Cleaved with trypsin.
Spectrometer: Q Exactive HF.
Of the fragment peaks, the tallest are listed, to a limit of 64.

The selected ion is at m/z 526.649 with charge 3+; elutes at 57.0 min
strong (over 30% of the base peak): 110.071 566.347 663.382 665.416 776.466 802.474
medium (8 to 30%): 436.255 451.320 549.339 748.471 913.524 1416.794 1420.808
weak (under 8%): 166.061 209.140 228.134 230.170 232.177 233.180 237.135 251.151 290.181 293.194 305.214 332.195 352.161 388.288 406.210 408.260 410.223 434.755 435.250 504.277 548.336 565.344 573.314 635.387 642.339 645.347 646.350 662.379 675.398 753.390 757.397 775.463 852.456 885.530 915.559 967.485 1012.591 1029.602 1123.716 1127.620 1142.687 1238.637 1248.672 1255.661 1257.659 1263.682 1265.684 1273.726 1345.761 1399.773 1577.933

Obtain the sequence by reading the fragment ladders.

Since the precursor at m/z 526.649 has charge 3+, its neutral mass is 1576.925 Da.

y series, C-terminal end first, starting from the mass of water plus a proton (19.018):
y1 451.320: +432.302 = K(+304.21)
y2 566.347: +115.027 = D
y3 665.416: +99.069 = V
y4 802.474: +137.058 = H
y5 915.559: +113.085 = L/I
y6 1029.602: +114.043 = N
y7 1142.687: +113.085 = L/I
Beyond the last y ion, up to the whole peptide (MH+): 435.25 = M with the terminal +304.21

b ladder, starting at 1.007 for a proton, read from the N-terminus:
b1 436.255: +435.248 = M with the terminal +304.21
b2 549.339: +113.084 = L/I
b3 663.382: +114.043 = N
b4 776.466: +113.084 = L/I
b5 913.524: +137.058 = H
b6 1012.591: +99.067 = V
b7 1127.620: +115.029 = D
What is left from the last b ion to MH+ less water: 432.30 = K(+304.21)

The matched sequence, [TMTpro]-MLNIHVDK[TMTpro], has a theoretical mass of 1576.926 Da. The steps do not tell L from I, so the letters chosen there are not shown by the ladders.

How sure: confident, 99%
Peak assignments: {"imm. H": 110.071, "int. HV-CO": 209.140, "int. LN": 228.134, "int. HV": 237.135, "int. IH": 251.151, "cleaved tag": 305.214, "int. HVD": 352.161, "a1": 408.260, "b1": 436.255, "y1": 451.320, "y2-H2O": 548.336, "b2": 549.339, "y2": 566.347, "a3": 635.387, "b3-NH3": 646.350, "b3": 663.382, "y3": 665.416, "a4": 748.471, "b4": 776.466, "y4": 802.474, "a5": 885.530, "b5": 913.524, "y5": 915.559, "b6": 1012.591, "y6": 1029.602, "b7": 1127.620, "y7": 1142.687, "precursor": 1577.933}